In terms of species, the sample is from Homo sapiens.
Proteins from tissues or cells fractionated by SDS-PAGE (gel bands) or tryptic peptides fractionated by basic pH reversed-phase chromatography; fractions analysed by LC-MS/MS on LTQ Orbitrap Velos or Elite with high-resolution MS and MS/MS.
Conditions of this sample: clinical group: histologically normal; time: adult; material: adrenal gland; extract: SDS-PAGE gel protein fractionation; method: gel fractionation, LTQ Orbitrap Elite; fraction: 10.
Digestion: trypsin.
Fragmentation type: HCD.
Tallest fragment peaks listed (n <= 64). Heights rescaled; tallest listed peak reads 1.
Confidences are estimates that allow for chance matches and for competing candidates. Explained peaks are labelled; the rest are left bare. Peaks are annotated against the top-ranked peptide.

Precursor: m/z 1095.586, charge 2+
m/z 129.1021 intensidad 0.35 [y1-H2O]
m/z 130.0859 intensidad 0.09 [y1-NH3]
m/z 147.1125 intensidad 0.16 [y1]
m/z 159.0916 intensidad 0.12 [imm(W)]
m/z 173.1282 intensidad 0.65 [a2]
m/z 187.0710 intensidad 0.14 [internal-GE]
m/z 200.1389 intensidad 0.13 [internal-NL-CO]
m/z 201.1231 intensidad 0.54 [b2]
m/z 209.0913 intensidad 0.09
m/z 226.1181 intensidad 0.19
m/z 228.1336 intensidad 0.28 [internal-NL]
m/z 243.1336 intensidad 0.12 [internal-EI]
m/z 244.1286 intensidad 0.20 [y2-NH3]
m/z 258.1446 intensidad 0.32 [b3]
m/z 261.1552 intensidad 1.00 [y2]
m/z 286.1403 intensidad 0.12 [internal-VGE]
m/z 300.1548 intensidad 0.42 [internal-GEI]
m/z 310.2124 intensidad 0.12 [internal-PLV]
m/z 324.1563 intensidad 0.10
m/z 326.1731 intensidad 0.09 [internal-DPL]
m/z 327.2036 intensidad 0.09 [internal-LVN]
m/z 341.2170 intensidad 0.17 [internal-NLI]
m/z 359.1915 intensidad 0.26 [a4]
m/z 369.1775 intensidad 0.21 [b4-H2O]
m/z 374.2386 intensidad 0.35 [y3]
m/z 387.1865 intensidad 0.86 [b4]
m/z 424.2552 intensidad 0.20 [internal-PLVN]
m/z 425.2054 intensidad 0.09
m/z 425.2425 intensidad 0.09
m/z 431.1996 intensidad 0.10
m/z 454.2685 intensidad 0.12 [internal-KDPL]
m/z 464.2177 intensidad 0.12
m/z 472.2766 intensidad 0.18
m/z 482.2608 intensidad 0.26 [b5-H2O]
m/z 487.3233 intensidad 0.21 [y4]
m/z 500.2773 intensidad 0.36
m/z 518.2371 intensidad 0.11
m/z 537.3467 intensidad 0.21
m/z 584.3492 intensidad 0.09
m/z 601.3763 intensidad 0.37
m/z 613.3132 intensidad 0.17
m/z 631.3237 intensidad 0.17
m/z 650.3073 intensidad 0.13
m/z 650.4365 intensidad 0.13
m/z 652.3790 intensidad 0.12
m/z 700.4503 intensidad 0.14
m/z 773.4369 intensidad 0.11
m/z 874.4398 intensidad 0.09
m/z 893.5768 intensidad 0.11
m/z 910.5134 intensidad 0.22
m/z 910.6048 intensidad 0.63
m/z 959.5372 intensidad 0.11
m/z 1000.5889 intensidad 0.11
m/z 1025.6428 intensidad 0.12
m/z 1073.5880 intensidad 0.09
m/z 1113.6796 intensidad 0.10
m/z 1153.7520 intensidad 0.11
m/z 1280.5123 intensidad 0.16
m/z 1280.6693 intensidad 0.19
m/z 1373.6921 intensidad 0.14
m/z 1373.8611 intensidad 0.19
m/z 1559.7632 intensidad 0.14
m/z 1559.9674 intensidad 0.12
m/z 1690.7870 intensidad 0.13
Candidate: TVGEIMWGYKDPLVNLINK [0.99]
Theoretical neutral mass: 2189.1555 Da
Cleavages seen: 7 of 18
From protein: Scavenger receptor class B member 1 (SCARB1, Q8WTV0)
Protein's organism: Homo sapiens
Neutral mass: 2189.157 Da